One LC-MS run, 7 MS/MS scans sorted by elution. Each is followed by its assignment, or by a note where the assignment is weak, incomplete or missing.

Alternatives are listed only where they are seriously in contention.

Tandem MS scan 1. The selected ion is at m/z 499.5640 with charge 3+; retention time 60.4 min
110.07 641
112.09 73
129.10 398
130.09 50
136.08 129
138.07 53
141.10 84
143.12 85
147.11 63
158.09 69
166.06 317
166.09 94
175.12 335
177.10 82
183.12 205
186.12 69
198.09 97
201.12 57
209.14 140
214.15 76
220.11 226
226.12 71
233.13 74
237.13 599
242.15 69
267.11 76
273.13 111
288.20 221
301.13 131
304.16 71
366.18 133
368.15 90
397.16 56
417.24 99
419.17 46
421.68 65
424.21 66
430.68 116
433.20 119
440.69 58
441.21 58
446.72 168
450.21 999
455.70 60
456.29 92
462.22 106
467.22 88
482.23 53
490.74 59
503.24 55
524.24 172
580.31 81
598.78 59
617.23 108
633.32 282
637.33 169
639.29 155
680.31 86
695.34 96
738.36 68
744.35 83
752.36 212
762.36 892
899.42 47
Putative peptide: HYNSDKDLYE(+57.02)R (0.40) / HYNSDKD(+57.02)LYER (0.15) / anything else (0.45)
Same sequence; the site is what is uncertain.
Neutral mass: 1495.670 Da
Fragment ions (first sequence):
110.07 641 immonium H
112.09 73 immonium R-NH3
129.10 398 ?
130.09 50 ?
136.08 129 immonium Y
138.07 53 ?
141.10 84 ?
143.12 85 ?
147.11 63 ?
158.09 69 y1-NH3
166.06 317 ?
166.09 94 ?
175.12 335 y1
177.10 82 ?
183.12 205 ?
186.12 69 ?
198.09 97 ?
201.12 57 ?
209.14 140 ?
214.15 76 ?
220.11 226 ?
226.12 71 ?
233.13 74 ?
237.13 599 ?
242.15 69 ?
267.11 76 ?
273.13 111 a2
288.20 221 ?
301.13 131 b2
304.16 71 ?
366.18 133 ?
368.15 90 ?
397.16 56 b3-H2O
417.24 99 ?
419.17 46 ?
421.68 65 b7-H2O++
424.21 66 ?
430.68 116 b7++
433.20 119 ?
440.69 58 ?
441.21 58 ?
446.72 168 ?
450.21 999 ?
455.70 60 ?
456.29 92 ?
462.22 106 ?
467.22 88 ?
482.23 53 ?
490.74 59 ?
503.24 55 ?
524.24 172 y3
580.31 81 ?
598.78 59 y9++
617.23 108 b5
633.32 282 ?
637.33 169 y4
639.29 155 ?
680.31 86 y10++
695.34 96 ?
738.36 68 ?
744.35 83 ?
752.36 212 y5
762.36 892 ?
899.42 47 ?

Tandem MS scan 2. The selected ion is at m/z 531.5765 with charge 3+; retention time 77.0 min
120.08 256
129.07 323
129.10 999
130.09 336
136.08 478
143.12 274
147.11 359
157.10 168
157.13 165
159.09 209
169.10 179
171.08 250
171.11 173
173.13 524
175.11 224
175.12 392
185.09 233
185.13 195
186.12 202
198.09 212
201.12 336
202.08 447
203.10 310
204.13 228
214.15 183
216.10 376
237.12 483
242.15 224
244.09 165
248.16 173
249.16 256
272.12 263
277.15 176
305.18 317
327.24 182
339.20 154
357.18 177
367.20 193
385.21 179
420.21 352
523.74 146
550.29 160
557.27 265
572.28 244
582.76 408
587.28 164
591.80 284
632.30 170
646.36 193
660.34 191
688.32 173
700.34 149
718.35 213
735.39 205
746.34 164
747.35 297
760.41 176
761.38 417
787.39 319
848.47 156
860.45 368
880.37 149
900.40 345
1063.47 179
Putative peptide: GASNVTYDDIHN(+0.98)TGK (0.99)
Neutral mass: 1591.708 Da; Order not shown by the fragments: G1-A2, D8-I10
Fragment ions:
120.08 256 ?
129.07 323 b2
129.10 999 y1-H2O
130.09 336 y1-NH3
136.08 478 immonium Y
143.12 274 ?
147.11 359 y1
157.10 168 ?
157.13 165 ?
159.09 209 ?
169.10 179 ?
171.08 250 ?
171.11 173 ?
173.13 524 ?
175.11 224 ?
175.12 392 ?
185.09 233 ?
185.13 195 ?
186.12 202 y2-H2O
198.09 212 b3-H2O
201.12 336 ?
202.08 447 ?
203.10 310 ?
204.13 228 y2
214.15 183 ?
216.10 376 b3
237.12 483 ?
242.15 224 ?
244.09 165 ?
248.16 173 ?
249.16 256 ?
272.12 263 ?
277.15 176 ?
305.18 317 y3
327.24 182 ?
339.20 154 ?
357.18 177 ?
367.20 193 ?
385.21 179 ?
420.21 352 y4
523.74 146 ?
550.29 160 ?
557.27 265 y5
572.28 244 ?
582.76 408 y10++
587.28 164 ?
591.80 284 ?
632.30 170 y11++
646.36 193 ?
660.34 191 ?
688.32 173 ?
700.34 149 ?
718.35 213 ?
735.39 205 ?
746.34 164 ?
747.35 297 ?
760.41 176 ?
761.38 417 ?
787.39 319 ?
848.47 156 ?
860.45 368 ?
880.37 149 ?
900.40 345 y8
1063.47 179 y9

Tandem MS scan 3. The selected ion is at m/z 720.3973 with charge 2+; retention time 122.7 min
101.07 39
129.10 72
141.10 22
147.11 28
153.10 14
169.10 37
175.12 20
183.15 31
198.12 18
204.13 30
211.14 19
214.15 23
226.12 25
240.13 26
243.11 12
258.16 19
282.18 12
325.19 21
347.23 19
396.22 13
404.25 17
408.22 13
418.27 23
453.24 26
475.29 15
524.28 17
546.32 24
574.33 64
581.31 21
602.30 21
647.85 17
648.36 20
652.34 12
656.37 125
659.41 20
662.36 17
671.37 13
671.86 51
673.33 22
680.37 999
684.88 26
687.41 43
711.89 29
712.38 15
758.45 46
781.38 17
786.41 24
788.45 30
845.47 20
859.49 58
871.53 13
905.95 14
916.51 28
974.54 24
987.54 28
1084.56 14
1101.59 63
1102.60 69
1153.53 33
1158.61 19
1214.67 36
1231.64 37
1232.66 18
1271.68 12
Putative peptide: (+57.02)-APLNQAEIQASIK (0.75) / anything else (0.25)
Neutral mass: 1438.780 Da
Fragment ions:
101.07 39 a1
129.10 72 y1-H2O
141.10 22 ?
147.11 28 y1
153.10 14 ?
169.10 37 ?
175.12 20 ?
183.15 31 ?
198.12 18 a2
204.13 30 ?
211.14 19 ?
214.15 23 ?
226.12 25 b2
240.13 26 ?
243.11 12 ?
258.16 19 ?
282.18 12 ?
325.19 21 int(PLN)
347.23 19 y3
396.22 13 ?
404.25 17 ?
408.22 13 ?
418.27 23 y4
453.24 26 b4
475.29 15 ?
524.28 17 int(PLNQA)
546.32 24 y5
574.33 64 ?
581.31 21 b5
602.30 21 ?
647.85 17 y12-NH3++
648.36 20 y12-NH3++ isotope
652.34 12 b6
656.37 125 y12++
659.41 20 y6
662.36 17 ?
671.37 13 ?
671.86 51 ?
673.33 22 ?
680.37 999 ?
684.88 26 ?
687.41 43 ?
711.89 29 p-NH3++
712.38 15 ?
758.45 46 ?
781.38 17 b7
786.41 24 ?
788.45 30 y7
845.47 20 ?
859.49 58 y8
871.53 13 ?
905.95 14 ?
916.51 28 ?
974.54 24 ?
987.54 28 y9
1084.56 14 y10-NH3
1101.59 63 y10
1102.60 69 y10 isotope
1153.53 33 ?
1158.61 19 ?
1214.67 36 y11
1231.64 37 ?
1232.66 18 ?
1271.68 12 ?

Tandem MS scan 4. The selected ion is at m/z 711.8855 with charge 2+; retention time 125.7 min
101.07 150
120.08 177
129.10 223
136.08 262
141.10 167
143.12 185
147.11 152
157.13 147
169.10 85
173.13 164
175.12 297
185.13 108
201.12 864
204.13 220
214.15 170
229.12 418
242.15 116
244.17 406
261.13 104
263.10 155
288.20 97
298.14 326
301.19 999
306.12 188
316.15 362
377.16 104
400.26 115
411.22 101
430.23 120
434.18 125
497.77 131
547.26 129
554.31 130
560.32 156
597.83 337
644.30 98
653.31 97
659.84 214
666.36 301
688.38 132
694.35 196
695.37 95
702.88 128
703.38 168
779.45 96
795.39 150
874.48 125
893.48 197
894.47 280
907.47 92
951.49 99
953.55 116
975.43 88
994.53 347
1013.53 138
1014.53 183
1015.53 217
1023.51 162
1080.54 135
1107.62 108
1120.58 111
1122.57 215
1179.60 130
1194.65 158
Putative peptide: DLSLTNIH(+57.02)EVPK (0.65) / DLSLTNIHE(+57.02)VPK (0.05) / anything else (0.30)
Same sequence; the site is what is uncertain.
Neutral mass: 1421.756 Da
Fragment ions (first sequence):
101.07 150 ?
120.08 177 ?
129.10 223 y1-H2O
136.08 262 ?
141.10 167 ?
143.12 185 ?
147.11 152 y1
157.13 147 ?
169.10 85 ?
173.13 164 ?
175.12 297 ?
185.13 108 ?
201.12 864 a2
204.13 220 ?
214.15 170 ?
229.12 418 b2
242.15 116 ?
244.17 406 y2
261.13 104 ?
263.10 155 ?
288.20 97 ?
298.14 326 b3-H2O
301.19 999 ?
306.12 188 ?
316.15 362 b3
377.16 104 ?
400.26 115 ?
411.22 101 b4-H2O
430.23 120 ?
434.18 125 ?
497.77 131 y8++
547.26 129 ?
554.31 130 y9++
560.32 156 ?
597.83 337 y10++
644.30 98 ?
653.31 97 ?
659.84 214 ?
666.36 301 y5
688.38 132 ?
694.35 196 ?
695.37 95 ?
702.88 128 p-H2O++
703.38 168 p-NH3++
779.45 96 y6
795.39 150 ?
874.48 125 ?
893.48 197 y7
894.47 280 ?
907.47 92 ?
951.49 99 b8
953.55 116 ?
975.43 88 ?
994.53 347 y8
1013.53 138 ?
1014.53 183 ?
1015.53 217 ?
1023.51 162 ?
1080.54 135 b9
1107.62 108 y9
1120.58 111 ?
1122.57 215 ?
1179.60 130 b10
1194.65 158 y10

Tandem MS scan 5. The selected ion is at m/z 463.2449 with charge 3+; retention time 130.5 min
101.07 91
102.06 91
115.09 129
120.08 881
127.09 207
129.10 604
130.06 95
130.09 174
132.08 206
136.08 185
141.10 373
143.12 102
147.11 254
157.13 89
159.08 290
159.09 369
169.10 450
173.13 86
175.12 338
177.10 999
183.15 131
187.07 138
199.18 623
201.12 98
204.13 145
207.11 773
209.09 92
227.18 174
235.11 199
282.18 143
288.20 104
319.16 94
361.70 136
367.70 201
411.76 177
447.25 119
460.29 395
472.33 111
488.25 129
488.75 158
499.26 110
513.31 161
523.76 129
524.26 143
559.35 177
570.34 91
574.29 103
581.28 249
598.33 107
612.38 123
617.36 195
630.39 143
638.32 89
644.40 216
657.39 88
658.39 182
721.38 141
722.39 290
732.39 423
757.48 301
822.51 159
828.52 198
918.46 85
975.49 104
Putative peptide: LLDAGWDGLKD(+57.02)K (0.70) / anything else (0.30)
Neutral mass: 1386.713 Da
Fragment ions:
101.07 91 ?
102.06 91 ?
115.09 129 ?
120.08 881 ?
127.09 207 ?
129.10 604 y1-H2O
130.06 95 ?
130.09 174 y1-NH3
132.08 206 ?
136.08 185 ?
141.10 373 ?
143.12 102 ?
147.11 254 y1
157.13 89 ?
159.08 290 ?
159.09 369 immonium W
169.10 450 ?
173.13 86 ?
175.12 338 ?
177.10 999 ?
183.15 131 ?
187.07 138 ?
199.18 623 a2
201.12 98 ?
204.13 145 ?
207.11 773 ?
209.09 92 ?
227.18 174 b2
235.11 199 ?
282.18 143 ?
288.20 104 ?
319.16 94 y2
361.70 136 ?
367.70 201 ?
411.76 177 ?
447.25 119 y3
460.29 395 ?
472.33 111 ?
488.25 129 y8++
488.75 158 y8++ isotope
499.26 110 ?
513.31 161 ?
523.76 129 y9++
524.26 143 y9++ isotope
559.35 177 ?
570.34 91 ?
574.29 103 ?
581.28 249 y10++
598.33 107 ?
612.38 123 ?
617.36 195 y5
630.39 143 ?
638.32 89 b6-H2O
644.40 216 ?
657.39 88 ?
658.39 182 ?
721.38 141 ?
722.39 290 ?
732.39 423 y6
757.48 301 ?
822.51 159 ?
828.52 198 ?
918.46 85 y7
975.49 104 y8

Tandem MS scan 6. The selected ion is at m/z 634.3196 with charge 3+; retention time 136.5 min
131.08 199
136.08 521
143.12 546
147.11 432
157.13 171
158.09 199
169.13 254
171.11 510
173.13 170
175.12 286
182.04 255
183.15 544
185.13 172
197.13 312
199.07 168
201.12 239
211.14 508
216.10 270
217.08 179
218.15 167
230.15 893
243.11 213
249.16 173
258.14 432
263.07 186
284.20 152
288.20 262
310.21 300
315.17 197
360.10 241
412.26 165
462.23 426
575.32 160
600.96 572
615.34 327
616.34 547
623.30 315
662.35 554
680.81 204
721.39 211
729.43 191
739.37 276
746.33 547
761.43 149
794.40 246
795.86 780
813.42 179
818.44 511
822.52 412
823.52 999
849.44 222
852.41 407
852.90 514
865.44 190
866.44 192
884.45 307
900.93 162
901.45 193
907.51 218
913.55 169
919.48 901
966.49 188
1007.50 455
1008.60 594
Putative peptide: VPLVMDAGDHNADYLAAK via the M+1 peak (0.90)
Neutral mass: 1899.937 Da (M+1 peak); Order not shown by the fragments: A7-H10, N11-A16
Fragment ions:
131.08 199 ?
136.08 521 immonium Y
143.12 546 ?
147.11 432 y1
157.13 171 ?
158.09 199 ?
169.13 254 a2
171.11 510 ?
173.13 170 ?
175.12 286 ?
182.04 255 ?
183.15 544 ?
185.13 172 ?
197.13 312 b2
199.07 168 ?
201.12 239 y2-NH3
211.14 508 ?
216.10 270 ?
217.08 179 ?
218.15 167 y2
230.15 893 ?
243.11 213 ?
249.16 173 ?
258.14 432 ?
263.07 186 ?
284.20 152 ?
288.20 262 ?
310.21 300 b3
315.17 197 ?
360.10 241 ?
412.26 165 ?
462.23 426 ?
575.32 160 ?
600.96 572 y17+++
615.34 327 ?
616.34 547 ?
623.30 315 y12++
662.35 554 y6-H2O
680.81 204 y13++
721.39 211 ?
729.43 191 ?
739.37 276 ?
746.33 547 y14++
761.43 149 ?
794.40 246 ?
795.86 780 y15++
813.42 179 ?
818.44 511 ?
822.52 412 ?
823.52 999 ?
849.44 222 ?
852.41 407 y16++
852.90 514 y16++ isotope
865.44 190 y8
866.44 192 y8 isotope
884.45 307 ?
900.93 162 y17++
901.45 193 ?
907.51 218 ?
913.55 169 ?
919.48 901 ?
966.49 188 ?
1007.50 455 ?
1008.60 594 ?

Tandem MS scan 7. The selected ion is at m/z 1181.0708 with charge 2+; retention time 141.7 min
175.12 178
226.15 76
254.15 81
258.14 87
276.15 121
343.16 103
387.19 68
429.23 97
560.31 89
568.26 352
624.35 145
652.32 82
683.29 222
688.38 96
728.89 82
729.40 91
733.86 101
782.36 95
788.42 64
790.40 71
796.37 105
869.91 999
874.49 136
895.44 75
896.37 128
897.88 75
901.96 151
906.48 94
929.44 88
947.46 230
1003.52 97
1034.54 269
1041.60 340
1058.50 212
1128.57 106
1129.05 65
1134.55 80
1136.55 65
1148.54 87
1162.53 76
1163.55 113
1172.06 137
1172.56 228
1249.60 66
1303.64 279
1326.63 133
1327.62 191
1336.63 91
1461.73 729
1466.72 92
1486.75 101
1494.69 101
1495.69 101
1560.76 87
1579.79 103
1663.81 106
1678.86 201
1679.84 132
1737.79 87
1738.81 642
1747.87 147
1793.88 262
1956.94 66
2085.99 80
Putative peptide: (+57.02)-PVVDRPANQPGDYLVDYEEK (0.60) / anything else (0.40)
Neutral mass: 2360.127 Da
Fragment ions:
175.12 178 ?
226.15 76 a2
254.15 81 b2
258.14 87 y2-H2O
276.15 121 y2
343.16 103 ?
387.19 68 y3-H2O
429.23 97 ?
560.31 89 ?
568.26 352 y4
624.35 145 b5
652.32 82 b12++
683.29 222 y5
688.38 96 ?
728.89 82 ?
729.40 91 ?
733.86 101 b13++
782.36 95 y6
788.42 64 ?
790.40 71 b14++
796.37 105 ?
869.91 999 ?
874.49 136 ?
895.44 75 y7
896.37 128 ?
897.88 75 ?
901.96 151 ?
906.48 94 b8
929.44 88 ?
947.46 230 y16++
1003.52 97 ?
1034.54 269 b9
1041.60 340 ?
1058.50 212 y8
1128.57 106 ?
1129.05 65 ?
1134.55 80 ?
1136.55 65 ?
1148.54 87 ?
1162.53 76 ?
1163.55 113 ?
1172.06 137 p-H2O++
1172.56 228 p-NH3++
1249.60 66 ?
1303.64 279 b12
1326.63 133 ?
1327.62 191 y11
1336.63 91 ?
1461.73 729 ?
1466.72 92 b13
1486.75 101 ?
1494.69 101 ?
1495.69 101 ?
1560.76 87 ?
1579.79 103 b14
1663.81 106 ?
1678.86 201 b15
1679.84 132 ?
1737.79 87 y15
1738.81 642 ?
1747.87 147 ?
1793.88 262 b16
1956.94 66 b17
2085.99 80 b18

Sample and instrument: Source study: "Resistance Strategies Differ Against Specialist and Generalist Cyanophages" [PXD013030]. Protease used: trypsin. Spectra were acquired by HCD fragmentation; the instrument was Q Exactive.